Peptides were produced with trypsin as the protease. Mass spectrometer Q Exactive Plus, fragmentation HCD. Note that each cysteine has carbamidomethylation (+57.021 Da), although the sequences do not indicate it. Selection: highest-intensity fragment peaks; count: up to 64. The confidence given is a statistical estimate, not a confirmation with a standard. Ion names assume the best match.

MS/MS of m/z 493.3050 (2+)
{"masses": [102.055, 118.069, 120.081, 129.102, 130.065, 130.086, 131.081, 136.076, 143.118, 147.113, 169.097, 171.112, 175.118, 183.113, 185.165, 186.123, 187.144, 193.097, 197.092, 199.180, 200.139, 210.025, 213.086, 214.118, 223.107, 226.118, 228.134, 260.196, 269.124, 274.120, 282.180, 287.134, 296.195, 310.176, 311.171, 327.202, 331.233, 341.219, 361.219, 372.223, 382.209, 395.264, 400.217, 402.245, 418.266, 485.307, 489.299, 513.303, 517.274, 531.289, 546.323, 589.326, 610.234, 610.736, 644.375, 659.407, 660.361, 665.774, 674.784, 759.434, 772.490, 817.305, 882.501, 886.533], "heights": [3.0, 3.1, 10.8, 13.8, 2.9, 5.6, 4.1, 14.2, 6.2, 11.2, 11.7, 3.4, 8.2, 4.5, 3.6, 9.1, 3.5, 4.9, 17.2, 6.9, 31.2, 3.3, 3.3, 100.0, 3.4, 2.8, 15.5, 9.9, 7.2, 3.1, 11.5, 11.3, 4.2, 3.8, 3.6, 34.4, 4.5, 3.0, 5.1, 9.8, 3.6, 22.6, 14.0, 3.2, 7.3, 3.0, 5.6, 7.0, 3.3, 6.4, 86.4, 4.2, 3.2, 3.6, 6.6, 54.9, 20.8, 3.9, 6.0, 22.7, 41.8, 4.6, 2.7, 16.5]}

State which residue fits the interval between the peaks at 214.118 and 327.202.
The match is leucine or isoleucine (L/I): gap 113.084, residue mass 113.084.

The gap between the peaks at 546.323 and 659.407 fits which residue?
A residue mass of 113.084, that of leucine or isoleucine (L/I), matches the observed gap of 113.084.

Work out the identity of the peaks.
147.113 [y1+ +K]; 260.196 [y2+ +I]; 331.233 [y3+ +A]; 418.266 [y4+ +S]; 489.299 [y5+ +A]; 546.323 [y6+ +G]; 659.407 [y7+ +I]; 772.490 [y8+ +L]; 886.533 [y9+ +N]; 214.118 [b2+ +VN]; 327.202 [b3+ +L]; 129.102 [y1-H2O+]; 130.086 [y1-NH3+]; 197.092 [b2-NH3+]; 310.176 [b3-NH3+]; 186.123 [a2+]; 143.118 [internal IG-CO]; 171.112 [internal IG]; 287.134 [internal GASA]; 341.219 [internal NLI]

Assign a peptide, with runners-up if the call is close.
VNLIGASAIK
Probability: 99%
Probably mixed in: NLVALDVSR (2+, m/z 493.79): 175.118 [y1+]; 228.134 [b2+]; 361.219 [y3+]; 589.326 [y5+]; 660.361 [y6+]; 759.434 [y7+]